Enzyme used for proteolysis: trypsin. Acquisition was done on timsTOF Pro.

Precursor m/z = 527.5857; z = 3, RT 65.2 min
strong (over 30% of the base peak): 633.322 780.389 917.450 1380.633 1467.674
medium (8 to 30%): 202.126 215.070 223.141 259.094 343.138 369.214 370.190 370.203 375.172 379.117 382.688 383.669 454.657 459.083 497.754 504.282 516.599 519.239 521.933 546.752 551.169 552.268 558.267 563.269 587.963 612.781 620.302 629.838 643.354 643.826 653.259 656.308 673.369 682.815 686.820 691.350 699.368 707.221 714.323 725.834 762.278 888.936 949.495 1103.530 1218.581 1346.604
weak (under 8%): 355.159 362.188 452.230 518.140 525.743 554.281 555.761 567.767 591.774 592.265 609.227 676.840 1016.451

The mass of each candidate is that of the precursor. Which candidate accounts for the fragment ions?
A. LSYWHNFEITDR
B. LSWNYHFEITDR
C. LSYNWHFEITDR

LSYNWHFEITDR, candidate C.

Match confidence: 0.99
Ions assigned: [(504.282, "y(4)"), (633.322, "y(5)"), (780.389, "y(6)"), (917.450, "y(7)"), (1103.530, "y(8)"), (552.268, "y(8)++"), (1380.633, "y(10)"), (1467.674, "y(11)")]